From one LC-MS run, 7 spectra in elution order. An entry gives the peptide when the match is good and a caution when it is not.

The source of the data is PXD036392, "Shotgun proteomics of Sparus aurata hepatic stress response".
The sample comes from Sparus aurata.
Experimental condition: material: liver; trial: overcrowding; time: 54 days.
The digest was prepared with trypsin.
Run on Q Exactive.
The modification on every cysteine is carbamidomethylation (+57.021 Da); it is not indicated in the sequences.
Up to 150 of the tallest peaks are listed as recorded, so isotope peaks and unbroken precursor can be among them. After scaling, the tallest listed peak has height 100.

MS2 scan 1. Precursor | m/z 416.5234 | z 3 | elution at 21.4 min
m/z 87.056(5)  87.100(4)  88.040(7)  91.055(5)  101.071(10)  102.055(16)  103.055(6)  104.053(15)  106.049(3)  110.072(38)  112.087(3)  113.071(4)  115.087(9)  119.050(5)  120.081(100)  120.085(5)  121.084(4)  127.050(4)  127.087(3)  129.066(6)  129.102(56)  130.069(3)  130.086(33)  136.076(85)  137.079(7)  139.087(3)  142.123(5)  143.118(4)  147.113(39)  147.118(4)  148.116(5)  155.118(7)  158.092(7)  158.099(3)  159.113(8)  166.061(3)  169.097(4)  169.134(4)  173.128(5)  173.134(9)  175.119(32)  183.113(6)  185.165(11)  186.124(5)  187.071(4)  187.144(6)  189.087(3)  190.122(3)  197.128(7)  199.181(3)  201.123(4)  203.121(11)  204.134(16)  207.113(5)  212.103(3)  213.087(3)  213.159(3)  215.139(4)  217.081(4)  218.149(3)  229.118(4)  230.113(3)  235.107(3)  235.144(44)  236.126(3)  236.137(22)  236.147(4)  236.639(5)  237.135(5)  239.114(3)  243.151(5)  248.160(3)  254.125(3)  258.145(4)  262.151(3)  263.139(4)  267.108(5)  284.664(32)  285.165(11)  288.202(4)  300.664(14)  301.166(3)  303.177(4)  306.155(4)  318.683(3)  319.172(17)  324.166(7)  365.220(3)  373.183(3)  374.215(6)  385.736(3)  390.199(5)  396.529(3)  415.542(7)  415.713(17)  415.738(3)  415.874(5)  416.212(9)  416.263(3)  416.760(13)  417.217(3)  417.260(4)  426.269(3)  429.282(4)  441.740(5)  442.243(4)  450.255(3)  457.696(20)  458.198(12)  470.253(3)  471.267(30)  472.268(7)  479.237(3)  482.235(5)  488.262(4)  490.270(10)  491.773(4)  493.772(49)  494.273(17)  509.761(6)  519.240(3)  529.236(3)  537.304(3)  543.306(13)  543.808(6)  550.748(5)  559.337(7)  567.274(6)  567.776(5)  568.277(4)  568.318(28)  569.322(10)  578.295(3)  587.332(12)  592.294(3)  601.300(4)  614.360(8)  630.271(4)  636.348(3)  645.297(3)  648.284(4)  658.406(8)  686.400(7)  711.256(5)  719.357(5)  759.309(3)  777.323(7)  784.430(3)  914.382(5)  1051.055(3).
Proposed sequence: FSVHEEEGEGK - almost certain, 99%
PTMs: none
Calculated mass: 1246.5466 Da
Matched intensity: 29%
Bond coverage: 9 of 10
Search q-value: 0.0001
Precursor neutral mass: 1246.548 Da
Assignments:
- 120.081: F immonium
- 129.102: y1-H2O
- 147.113: y1
- 110.072: H immonium
- 130.086: y1-NH3
- 457.696: y8++
- 102.055: E immonium
- 204.134: y2
- 458.198: y8++ iso1
- 324.166: internal SVH
- 777.323: y7
- 186.124: y2-H2O
- 390.199: y4
- 550.748: y10++
- 148.116: y1 iso1
- 207.113: a2
- 914.382: y8
- 648.284: y6
- 121.084: F immonium iso1
- 306.155: internal SVH-H2O
- 630.271: y6-H2O
- 759.309: y7-H2O
- 519.240: y5
- 235.107: b2

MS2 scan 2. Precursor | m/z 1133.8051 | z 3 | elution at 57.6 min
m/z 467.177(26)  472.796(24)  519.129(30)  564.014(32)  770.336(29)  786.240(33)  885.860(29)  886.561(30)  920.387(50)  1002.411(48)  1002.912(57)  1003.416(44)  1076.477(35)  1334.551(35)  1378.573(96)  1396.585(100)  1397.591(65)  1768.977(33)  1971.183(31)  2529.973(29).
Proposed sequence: EPEEPREEEEAAPEGGEEAEEGVEEEEEQK - about even, 60%
Precursor neutral mass: 3398.393 Da
Assignments:
- 1396.585: b12
- 1378.573: b12-H2O
- 1397.591: b12 iso1
- 1002.912: y18++ iso1
- 920.387: y7
- 1002.411: y18++
- 1003.416: y18++ iso2
- 1334.551: y11
- 1076.477: y9
- 770.336: internal PREEEE
- 467.177: b4-H2O

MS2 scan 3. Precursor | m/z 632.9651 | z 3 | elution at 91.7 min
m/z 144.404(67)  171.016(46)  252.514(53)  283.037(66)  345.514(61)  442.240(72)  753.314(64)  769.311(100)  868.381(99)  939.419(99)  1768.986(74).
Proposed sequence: [-17.0265]-QYLDHEVALSEDMVHK - about even, 60%
Precursor neutral mass: 1895.873 Da
Assignments:
- 769.311: b6
- 939.419: b8
- 868.381: b7

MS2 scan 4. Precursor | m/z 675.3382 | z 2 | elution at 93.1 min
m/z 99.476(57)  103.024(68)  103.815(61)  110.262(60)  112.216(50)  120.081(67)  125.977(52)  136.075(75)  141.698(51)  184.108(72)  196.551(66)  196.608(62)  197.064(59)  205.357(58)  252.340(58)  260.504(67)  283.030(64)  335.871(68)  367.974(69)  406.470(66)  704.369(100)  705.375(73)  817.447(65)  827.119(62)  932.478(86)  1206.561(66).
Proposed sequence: QTTSDIWTELR - highly likely, 90%
PTMs: none
Calculated mass: 1348.6623 Da
Matched intensity: 19%
Bond coverage: 3 of 10
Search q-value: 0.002
Precursor neutral mass: 1348.662 Da
Assignments:
- 704.369: y5
- 932.478: y7
- 705.375: y5 iso1
- 817.447: y6

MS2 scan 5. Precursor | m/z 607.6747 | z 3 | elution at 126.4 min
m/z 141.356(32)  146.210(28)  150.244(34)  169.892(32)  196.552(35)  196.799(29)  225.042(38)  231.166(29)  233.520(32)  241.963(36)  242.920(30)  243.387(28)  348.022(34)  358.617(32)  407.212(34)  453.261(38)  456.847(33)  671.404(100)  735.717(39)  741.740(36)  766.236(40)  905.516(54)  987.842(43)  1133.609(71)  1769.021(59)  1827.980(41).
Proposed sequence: GISAFLVPMPHPGLSLGK - about even, 60%
Precursor neutral mass: 1820.002 Da
Assignments:
- 671.404: y7
- 1133.609: y11
- 905.516: y9
- 453.261: y9++

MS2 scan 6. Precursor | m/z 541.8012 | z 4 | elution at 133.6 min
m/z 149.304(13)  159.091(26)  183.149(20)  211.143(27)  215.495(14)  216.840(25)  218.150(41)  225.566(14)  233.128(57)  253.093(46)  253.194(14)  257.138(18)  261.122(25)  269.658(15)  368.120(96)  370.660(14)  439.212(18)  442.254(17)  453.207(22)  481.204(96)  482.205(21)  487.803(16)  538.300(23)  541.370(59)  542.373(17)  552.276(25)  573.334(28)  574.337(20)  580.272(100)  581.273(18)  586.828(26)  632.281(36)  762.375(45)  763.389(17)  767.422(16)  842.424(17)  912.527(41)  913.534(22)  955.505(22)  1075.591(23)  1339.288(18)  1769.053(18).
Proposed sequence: DHDLVISVLPYSFHPLIAK - highly likely, 90%
PTMs: none
Calculated mass: 2163.1728 Da
Matched intensity: 65%
Bond coverage: 8 of 18
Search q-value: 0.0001
Precursor neutral mass: 2163.176 Da
Assignments:
- 580.272: b5
- 368.120: b3
- 481.204: b4
- 233.128: internal PY-CO
- 253.093: b2
- 762.375: b7-H2O
- 218.150: y2
- 912.527: y8
- 632.281: internal PYSFH
- 211.143: internal LP
- 586.828: y10++
- 552.276: a5
- 261.122: internal PY
- 538.300: y9++
- 1075.591: y9
- 913.534: y8 iso1
- 453.207: a4
- 482.205: b4 iso1
- 183.149: internal LP-CO
- 581.273: b5 iso1

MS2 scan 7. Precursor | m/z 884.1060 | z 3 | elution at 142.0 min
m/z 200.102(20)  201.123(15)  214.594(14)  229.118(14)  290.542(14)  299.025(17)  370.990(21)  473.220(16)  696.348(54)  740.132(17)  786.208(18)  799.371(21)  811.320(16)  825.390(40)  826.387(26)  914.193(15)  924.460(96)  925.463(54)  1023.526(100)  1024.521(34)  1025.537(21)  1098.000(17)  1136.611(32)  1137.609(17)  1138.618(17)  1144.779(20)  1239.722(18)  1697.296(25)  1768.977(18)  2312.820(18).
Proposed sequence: AQNNFLQGPNSAANSLVVEMNYLR - highly likely, 90%
PTMs: none
Calculated mass: 2649.2969 Da
Matched intensity: 66%
Bond coverage: 6 of 23
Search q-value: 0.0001
Precursor neutral mass: 2649.296 Da
Assignments:
- 1023.526: y8
- 924.460: y7
- 925.463: y7 iso1
- 696.348: y5
- 825.390: y6
- 1024.521: y8 iso1
- 1136.611: y9
- 826.387: y6 iso1
- 799.371: b7-NH3
- 200.102: b2
- 1138.618: y9 iso2
- 1137.609: y9 iso1
- 201.123: internal SL
- 229.118: internal VE